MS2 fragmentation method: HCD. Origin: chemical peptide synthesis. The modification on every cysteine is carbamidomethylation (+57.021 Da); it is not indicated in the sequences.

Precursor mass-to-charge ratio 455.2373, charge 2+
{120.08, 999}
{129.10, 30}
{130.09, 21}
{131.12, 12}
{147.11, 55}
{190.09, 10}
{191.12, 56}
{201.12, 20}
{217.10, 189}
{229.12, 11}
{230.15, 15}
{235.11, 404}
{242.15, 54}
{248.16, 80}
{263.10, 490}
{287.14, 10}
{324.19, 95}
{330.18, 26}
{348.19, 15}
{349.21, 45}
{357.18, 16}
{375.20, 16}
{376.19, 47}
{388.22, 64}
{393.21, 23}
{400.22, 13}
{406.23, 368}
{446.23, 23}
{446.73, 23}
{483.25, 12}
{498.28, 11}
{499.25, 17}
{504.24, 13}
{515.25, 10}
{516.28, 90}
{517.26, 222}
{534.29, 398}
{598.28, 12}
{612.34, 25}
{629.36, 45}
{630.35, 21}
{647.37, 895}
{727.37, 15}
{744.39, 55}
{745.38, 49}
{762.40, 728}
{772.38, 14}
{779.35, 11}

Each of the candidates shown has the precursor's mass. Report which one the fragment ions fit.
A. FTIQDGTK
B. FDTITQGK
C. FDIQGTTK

Option C, FDIQGTTK.

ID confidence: 99%
Ions assigned: 120.08 [imm. F], 647.37 [y_6], 762.40 [y_7], 263.10 [b_2], 235.11 [a_2], 534.29 [y_5], 406.23 [y_4], 517.26 [y_5-17], 324.19 [y_6^2], 516.28 [y_5-18], 248.16 [y_2], 388.22 [y_4-18], 147.11 [y_1], 744.39 [y_7-18], 242.15 [int. IQ], 745.38 [y_7-17], 376.19 [b_3], 629.36 [y_6-18], 349.21 [y_3], 129.10 [y_1-18], 446.23 [precursor-18^2], 130.09 [y_1-17], 201.12 [int. DI-28], 357.18 [int. DIQ], 230.15 [y_2-18], 348.19 [a_3], 504.24 [b_4], 400.22 [int. IQGT], 229.12 [int. DI], 287.14 [int. QGT]